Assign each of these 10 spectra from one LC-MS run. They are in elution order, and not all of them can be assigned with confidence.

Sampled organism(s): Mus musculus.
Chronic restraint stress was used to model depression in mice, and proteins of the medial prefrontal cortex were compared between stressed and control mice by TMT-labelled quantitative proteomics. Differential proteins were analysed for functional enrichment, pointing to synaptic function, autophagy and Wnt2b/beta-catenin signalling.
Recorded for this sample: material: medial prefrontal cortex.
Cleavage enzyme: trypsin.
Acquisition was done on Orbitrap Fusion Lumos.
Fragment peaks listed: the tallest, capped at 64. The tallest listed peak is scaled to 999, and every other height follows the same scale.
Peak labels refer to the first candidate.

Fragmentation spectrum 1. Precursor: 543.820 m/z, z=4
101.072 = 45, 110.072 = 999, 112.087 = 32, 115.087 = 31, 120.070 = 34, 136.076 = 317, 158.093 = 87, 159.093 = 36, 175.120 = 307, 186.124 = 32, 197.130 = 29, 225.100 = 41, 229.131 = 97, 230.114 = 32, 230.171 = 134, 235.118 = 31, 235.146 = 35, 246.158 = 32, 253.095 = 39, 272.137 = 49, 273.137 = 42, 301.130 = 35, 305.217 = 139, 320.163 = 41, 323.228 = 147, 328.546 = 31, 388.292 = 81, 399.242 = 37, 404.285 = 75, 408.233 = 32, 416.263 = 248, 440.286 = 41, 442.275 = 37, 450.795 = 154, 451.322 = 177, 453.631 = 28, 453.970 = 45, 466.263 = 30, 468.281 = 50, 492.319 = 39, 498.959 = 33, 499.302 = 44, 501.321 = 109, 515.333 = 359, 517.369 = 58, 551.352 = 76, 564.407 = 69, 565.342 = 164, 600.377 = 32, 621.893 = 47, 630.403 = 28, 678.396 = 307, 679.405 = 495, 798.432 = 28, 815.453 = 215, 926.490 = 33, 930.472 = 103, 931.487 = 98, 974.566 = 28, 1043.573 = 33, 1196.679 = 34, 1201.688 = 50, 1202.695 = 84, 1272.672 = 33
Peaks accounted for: y1 +R 175.120, y2 +A 246.158, y4 +GI 416.263, y5 +V 515.333, y6 +Y 678.396, y7 +H 815.453, y7++ 408.233, y8 +D 930.472, y9 +I 1043.573, y11 +TQ 1272.672, b1 +[TMTpro]-Y 468.281, b2++ +K[TMTpro] 450.795, b3++ +T 501.321, b4++ +Q 565.342, b5++ +I 621.893, b6++ +D 679.405, b7+++ +H 498.959, y1-NH3 158.093, y2-NH3 229.131, y4-NH3 399.242, y7-NH3 798.432, b3-H2O++ 492.319, a1 440.286, internal DH-CO 225.100, internal TQ 230.114, internal DH 253.095, internal HY-CO 273.137, internal HY 301.130, internal YVG 320.163, imm. Q 101.072, imm. H 110.072, imm. R-NH3 112.087, imm. Y 136.076, tag ion 305.217
Sequences that fit:
1. [TMTpro]-YK[TMTpro]TQIDHYVGIAR (99%)
Elemental formula: C87[13C]14H160N22[15N]4O26
Share of listed intensity explained: 74%
Cleavages seen: 11 of 12
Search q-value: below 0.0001

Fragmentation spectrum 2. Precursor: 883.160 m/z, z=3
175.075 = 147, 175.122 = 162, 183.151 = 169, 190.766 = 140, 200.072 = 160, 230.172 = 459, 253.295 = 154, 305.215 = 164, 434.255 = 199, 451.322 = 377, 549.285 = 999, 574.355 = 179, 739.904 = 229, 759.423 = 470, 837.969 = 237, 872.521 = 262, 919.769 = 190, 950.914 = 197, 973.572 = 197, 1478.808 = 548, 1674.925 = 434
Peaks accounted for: y1 +K[TMTpro] 451.322, y10 1478.808, y10++ 739.904, y12 +PV 1674.925, y12++ 837.969, b1 +[TMTpro]-E 434.255, b2 +D 549.285, b4 +PL 759.423, b5 +L 872.521, b6 +T 973.572, tag ion 305.215
Sequences that fit:
1. [TMTpro]-EDPLLTPVPASENPFREK[TMTpro] (90%)
Elemental formula: C107[13C]14H193N25[15N]4O36
Share of listed intensity explained: 68%
Cleavages seen: 7 of 17
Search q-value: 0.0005

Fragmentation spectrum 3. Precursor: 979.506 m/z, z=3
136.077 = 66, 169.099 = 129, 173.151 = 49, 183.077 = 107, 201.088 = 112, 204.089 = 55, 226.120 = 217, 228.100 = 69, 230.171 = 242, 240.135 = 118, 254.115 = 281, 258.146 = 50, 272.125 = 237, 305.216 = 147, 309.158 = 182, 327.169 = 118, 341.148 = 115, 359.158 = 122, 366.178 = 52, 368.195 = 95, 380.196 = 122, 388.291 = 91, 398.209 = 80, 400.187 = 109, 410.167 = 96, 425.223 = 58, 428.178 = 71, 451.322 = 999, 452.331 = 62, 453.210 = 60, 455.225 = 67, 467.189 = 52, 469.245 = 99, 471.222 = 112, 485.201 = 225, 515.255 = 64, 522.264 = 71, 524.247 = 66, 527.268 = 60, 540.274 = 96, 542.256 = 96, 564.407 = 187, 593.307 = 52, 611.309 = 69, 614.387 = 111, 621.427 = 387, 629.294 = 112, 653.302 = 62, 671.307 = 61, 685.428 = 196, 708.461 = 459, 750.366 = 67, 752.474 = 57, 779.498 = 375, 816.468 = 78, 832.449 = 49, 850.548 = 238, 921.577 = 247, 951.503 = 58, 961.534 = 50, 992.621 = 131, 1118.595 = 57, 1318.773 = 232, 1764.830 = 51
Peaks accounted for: y1 +K[TMTpro] 451.322, y2 +I 564.407, y3 +G 621.427, y4 +S 708.461, y5 +A 779.498, y7 +AA 921.577, y12 1318.773, b2 +[Acetyl]-AS 201.088, b3 +A 272.125, b4 +S 359.158, b8 671.307, b2-H2O 183.077, b3-H2O 254.115, b4-H2O 341.148, b5-H2O 428.178, b6-H2O 485.201, internal PA 169.099, internal GPA 226.120, internal PAA 240.135, internal SGI 258.146, internal PAGT 327.169, internal PAAAG 368.195, internal PAGTAA 469.245, tag ion 305.216
Sequences that fit:
1. [Acetyl]-ASASSGPAAAGFSSLDAGAPAGTAAAASGIK[TMTpro] (90%)
Elemental formula: C119[13C]7H203N33[15N]2O45
Share of listed intensity explained: 60%
Cleavages seen: 11 of 30
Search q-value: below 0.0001

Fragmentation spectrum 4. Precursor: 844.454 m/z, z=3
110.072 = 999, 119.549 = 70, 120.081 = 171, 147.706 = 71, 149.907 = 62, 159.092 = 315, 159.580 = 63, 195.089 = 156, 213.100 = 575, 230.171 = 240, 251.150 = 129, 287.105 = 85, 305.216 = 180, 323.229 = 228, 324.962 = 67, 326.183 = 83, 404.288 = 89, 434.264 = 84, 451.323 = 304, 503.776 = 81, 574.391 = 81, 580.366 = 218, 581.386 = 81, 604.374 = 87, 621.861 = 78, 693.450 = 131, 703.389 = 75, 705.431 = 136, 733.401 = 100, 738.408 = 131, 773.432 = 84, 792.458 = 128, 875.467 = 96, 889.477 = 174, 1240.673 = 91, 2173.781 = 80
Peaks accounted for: y1 +K[TMTpro] 451.323, y2 +E 580.366, y3 +I 693.450, b1 +[TMTpro]-V 404.288, b3 +GL 574.391, b4 +M 705.431, b5 +S 792.458, imm. H 110.072, tag ion 305.216
Sequences that fit:
1. [TMTpro]-VGLMSMTTNLYEGHIEK[TMTpro] (90%)
Elemental formula: C99[13C]14H185N23[15N]4O33S2
Share of listed intensity explained: 39%
Cleavages seen: 7 of 16
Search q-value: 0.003

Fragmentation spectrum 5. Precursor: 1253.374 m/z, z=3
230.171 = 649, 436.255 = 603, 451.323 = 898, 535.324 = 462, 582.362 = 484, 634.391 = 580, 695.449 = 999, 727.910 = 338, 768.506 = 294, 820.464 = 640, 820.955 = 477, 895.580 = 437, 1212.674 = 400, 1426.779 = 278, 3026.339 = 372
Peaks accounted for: y1 +K[TMTpro] 451.323, y2 +M 582.362, y3 +L 695.449, b1 +[TMTpro]-M 436.255, b2 +V 535.324, b3 +V 634.391, b8++ 727.910, b10++ +GQ 820.464
Sequences that fit:
1. [TMTpro]-MVVASDK[TMTpro]DGQPVTAEDLGVTGALTVLMK[TMTpro] (90%)
Elemental formula: C146[13C]21H284N34[15N]6O51S2
Share of listed intensity explained: 63%
Cleavages seen: 8 of 27
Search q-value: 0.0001

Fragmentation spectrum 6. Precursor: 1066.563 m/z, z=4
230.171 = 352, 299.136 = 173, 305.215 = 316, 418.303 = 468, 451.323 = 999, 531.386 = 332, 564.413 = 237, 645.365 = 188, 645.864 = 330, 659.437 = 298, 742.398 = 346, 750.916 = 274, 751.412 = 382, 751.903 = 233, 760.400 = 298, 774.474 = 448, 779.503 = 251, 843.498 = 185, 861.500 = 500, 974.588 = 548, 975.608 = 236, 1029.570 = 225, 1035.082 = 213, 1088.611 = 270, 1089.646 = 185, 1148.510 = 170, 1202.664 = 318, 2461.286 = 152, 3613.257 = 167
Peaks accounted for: y1 +K[TMTpro] 451.323, y2 +L 564.413, y4 +NT 779.503, b1 +[TMTpro]-L 418.303, b2 +L 531.386, b3 +Q 659.437, b4 +D 774.474, b5 +S 861.500, b6 +L 974.588, b8 +GG 1088.611, b9 +N 1202.664, y6-H2O 975.608, b5-H2O 843.498, tag ion 305.215
Sequences that fit:
1. [TMTpro]-LLQDSLGGNSQTIMIAC[Carbamidomethyl]VSPSDRDFMETLNTLK[TMTpro] (90%)
Elemental formula: C170[13C]14H306N44[15N]4O60S3
Share of listed intensity explained: 59%
Cleavages seen: 11 of 32
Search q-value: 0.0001

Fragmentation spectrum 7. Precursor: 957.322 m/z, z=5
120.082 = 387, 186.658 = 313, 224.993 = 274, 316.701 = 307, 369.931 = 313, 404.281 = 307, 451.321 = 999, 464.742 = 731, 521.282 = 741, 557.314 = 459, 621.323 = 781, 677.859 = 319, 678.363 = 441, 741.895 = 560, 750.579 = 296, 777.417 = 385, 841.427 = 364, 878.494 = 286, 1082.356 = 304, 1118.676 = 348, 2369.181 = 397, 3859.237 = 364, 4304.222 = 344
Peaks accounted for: y1 +K[TMTpro] 451.321, y8 1118.676, b1 +[TMTpro]-V 404.281, b5++ 464.742, b6++ +I 521.282, b8++ +AE 621.323, b9++ +L 677.859, b10++ +Q 741.895, b11++ +A 777.417, b12++ +Q 841.427, b9++ M+1 678.363
Sequences that fit:
1. [TMTpro]-VHEEEIAELQAQIQYAQISVEMDVSSK[TMTpro]PDLSAALK[TMTpro] (90%)
Elemental formula: C192[13C]21H348N46[15N]6O68S
Share of listed intensity explained: 60%
Cleavages seen: 10 of 34
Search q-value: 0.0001

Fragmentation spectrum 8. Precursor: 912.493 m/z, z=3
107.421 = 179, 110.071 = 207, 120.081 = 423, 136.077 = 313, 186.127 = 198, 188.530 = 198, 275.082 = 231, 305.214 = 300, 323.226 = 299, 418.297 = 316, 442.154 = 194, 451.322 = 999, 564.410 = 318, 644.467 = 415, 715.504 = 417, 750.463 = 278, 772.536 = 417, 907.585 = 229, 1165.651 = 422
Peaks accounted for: y1 +K[TMTpro] 451.322, y2 +L 564.410, y4 +DA 750.463, b1 +[TMTpro]-L 418.297, b3 +LL 644.467, b4 +A 715.504, b5 +G 772.536, b8 +YDD 1165.651, internal NC[Carbamidomethyl] 275.082, imm. F 120.081, imm. Y 136.077, tag ion 305.214
Sequences that fit:
1. [TMTpro]-LLLAGYDDFNC[Carbamidomethyl]NVWDALK[TMTpro] (90%)
Elemental formula: C113[13C]14H193N25[15N]4O35S
Share of listed intensity explained: 76%
Cleavages seen: 8 of 17
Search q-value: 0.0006

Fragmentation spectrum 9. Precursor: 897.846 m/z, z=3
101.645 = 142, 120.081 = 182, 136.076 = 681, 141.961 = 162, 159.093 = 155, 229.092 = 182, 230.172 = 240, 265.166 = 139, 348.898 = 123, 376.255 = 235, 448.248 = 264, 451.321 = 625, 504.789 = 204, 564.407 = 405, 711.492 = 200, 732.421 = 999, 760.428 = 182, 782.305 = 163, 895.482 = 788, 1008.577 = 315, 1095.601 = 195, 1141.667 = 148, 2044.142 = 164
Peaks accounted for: y1 +K[TMTpro] 451.321, y2 +L 564.407, b1 +[TMTpro]-A 376.255, b4 +IQD 732.421, b5 +Y 895.482, b6 +L 1008.577, b7 +S 1095.601, imm. F 120.081, imm. Y 136.076
Sequences that fit:
1. [TMTpro]-AIQDYLSTQLLLDSDFLK[TMTpro] (90%)
Elemental formula: C111[13C]14H201N23[15N]4O37
Share of listed intensity explained: 64%
Cleavages seen: 7 of 17
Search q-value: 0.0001

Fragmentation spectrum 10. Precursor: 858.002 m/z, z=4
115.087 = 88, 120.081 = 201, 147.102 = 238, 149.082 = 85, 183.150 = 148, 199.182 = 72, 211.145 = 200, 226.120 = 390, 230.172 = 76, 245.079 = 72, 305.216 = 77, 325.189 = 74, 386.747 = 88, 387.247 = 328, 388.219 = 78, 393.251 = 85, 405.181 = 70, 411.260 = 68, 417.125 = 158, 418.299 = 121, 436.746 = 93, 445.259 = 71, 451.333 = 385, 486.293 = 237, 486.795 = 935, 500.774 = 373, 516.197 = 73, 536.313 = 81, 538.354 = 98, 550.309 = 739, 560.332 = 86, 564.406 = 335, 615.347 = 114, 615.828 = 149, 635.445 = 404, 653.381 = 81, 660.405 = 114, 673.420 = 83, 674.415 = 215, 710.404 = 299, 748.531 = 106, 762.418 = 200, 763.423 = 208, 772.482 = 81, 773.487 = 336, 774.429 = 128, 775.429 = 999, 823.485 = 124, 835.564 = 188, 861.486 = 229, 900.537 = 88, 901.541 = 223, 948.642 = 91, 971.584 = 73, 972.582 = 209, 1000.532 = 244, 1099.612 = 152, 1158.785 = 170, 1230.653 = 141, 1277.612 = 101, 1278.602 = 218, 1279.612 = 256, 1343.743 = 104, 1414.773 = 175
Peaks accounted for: b1 +[TMTpro]-I 418.299, b3 +NQ 660.405, b4 +D 775.429, b6 +PQ 1000.532, b7 +V 1099.612, b8 +M 1230.653, b9 +L 1343.743, b10 +A 1414.773, tag ion 305.216
Sequences that fit:
1. [TMTpro]-INQDPQVMLAP[Oxidation]LISIALK[TMTpro]VSQLQER (55%)
2. [TMTpro]-INQDPQVM[Oxidation]LAPLISIALK[TMTpro]VSQLQER (35%)
Too few site-determining ions to place the modification firmly.